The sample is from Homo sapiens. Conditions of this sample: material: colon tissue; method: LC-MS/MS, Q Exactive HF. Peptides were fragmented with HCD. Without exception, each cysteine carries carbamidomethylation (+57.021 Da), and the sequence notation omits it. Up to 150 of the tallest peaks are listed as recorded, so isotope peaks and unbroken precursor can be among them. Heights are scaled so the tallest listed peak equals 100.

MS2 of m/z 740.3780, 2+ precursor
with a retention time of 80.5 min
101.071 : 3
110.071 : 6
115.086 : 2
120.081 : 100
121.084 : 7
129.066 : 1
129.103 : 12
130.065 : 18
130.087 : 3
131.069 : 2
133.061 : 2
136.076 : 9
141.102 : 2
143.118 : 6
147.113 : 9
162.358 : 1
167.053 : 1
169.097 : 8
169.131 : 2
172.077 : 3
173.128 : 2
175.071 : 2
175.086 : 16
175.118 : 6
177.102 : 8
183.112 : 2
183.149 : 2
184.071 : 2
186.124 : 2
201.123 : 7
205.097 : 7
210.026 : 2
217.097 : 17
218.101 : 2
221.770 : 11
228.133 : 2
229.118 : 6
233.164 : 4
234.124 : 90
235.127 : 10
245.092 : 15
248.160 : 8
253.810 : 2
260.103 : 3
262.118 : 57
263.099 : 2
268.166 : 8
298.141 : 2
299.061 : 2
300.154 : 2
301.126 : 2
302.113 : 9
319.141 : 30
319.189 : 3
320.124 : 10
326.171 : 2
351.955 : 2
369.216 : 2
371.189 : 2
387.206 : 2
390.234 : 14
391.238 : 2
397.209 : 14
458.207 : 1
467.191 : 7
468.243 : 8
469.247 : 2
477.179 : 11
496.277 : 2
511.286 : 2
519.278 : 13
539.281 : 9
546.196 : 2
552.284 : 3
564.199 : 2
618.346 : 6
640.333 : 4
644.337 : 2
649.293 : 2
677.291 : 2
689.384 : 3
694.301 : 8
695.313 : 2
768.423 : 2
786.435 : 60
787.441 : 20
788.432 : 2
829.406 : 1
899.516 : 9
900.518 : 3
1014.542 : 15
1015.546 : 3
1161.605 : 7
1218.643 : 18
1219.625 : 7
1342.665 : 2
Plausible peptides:
1) NFGFDLPAVEAATK (high)
Modified residues: none; Calculated monoisotopic mass: 1478.7405 Da; Error: +0.6 ppm; Explained intensity: 76%; Source protein: Spectrin beta chain, non-erythrocytic 1 (SPTBN1, Q01082); Position in protein: 449-462; Taxon: Homo sapiens; Precursor neutral mass: 1478.741 Da; Residues the ladder does not order: N1-F2
Marked peaks:
mz,ion
120.081,immonium F
121.084,immonium F isotope
129.103,y1-H2O+
130.087,y1-NH3+
141.102,internal PA-CO
147.113,y1+
169.097,internal PA
177.102,internal FG-CO
201.123,internal DL-CO
205.097,internal FG
229.118,internal DL
234.124,a2+
235.127,a2+ isotope
245.092,b2-NH3+
248.160,y2+
262.118,b2+
268.166,internal PAV
300.154,internal AVE
301.126,b3-H2O+
302.113,b3-NH3+
319.141,b3+
320.124,internal GFD
326.171,internal DLP
390.234,y4+
391.238,y4+ isotope
397.209,internal DLPA
467.191,internal FGFD
468.243,internal PAVEA
469.247,internal PAVEA isotope
519.278,y5+
539.281,internal PAVEAA
564.199,b5-NH3+
618.346,y6+
677.291,b6-NH3+
689.384,y7+
768.423,y8-H2O+
786.435,y8+
787.441,y8+ isotope
899.516,y9+
900.518,y9+ isotope
1014.542,y10+
1015.546,y10+ isotope
1161.605,y11+
1218.643,y12+